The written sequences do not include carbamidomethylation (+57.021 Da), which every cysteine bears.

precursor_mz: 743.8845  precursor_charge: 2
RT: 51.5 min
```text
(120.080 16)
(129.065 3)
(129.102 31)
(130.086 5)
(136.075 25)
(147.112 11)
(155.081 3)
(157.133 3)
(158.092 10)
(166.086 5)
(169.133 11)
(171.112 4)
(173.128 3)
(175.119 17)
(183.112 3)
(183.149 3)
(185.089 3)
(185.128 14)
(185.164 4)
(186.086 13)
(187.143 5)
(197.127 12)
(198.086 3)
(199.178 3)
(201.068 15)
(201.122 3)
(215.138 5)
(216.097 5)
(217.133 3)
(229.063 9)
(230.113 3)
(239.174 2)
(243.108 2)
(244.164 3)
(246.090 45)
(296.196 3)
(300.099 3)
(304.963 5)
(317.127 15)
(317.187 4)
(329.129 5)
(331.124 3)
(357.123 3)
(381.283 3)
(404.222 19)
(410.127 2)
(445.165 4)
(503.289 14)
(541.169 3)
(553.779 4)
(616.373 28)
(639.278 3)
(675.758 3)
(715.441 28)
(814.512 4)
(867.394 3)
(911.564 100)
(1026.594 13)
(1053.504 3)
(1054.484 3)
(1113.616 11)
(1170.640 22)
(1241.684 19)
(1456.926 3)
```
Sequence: MNAGSDPVVIVSAAR
Estimated confidence: 99%
PTMs: none
Intensity explained: 66%
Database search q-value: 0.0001
Species: Mus musculus
Order not fixed by the main ion series: M1-N2
Labelled peaks:
- y9, 911.564
- b2, 246.090
- y6, 616.373
- y7, 715.441
- y12, 1170.640
- y4, 404.222
- y13, 1241.684
- y1, 175.119
- b3, 317.127
- y5, 503.289
- internal NA, 186.086
- y10, 1026.594
- internal PV, 197.127
- y11, 1113.616
- internal PV-CO, 169.133
- y1-NH3, 158.092
- b2-NH3, 229.063
- internal AGS, 216.097
- y8, 814.512
- y3, 317.187
- b4-NH3, 357.123
- internal AGS-H2O, 198.086
- internal AGSD, 331.124
- internal PVV, 296.196
- internal AG, 129.065
- internal SAA, 230.113
- b3-NH3, 300.099
- internal NAG, 243.108

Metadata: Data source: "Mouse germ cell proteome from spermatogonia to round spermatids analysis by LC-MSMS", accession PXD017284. Source organism: Mus musculus. The sample: material: male germ cells; fraction: fraction 3. Proteins were proteolysed with trypsin. Data were collected with HCD fragmentation on Q Exactive HF.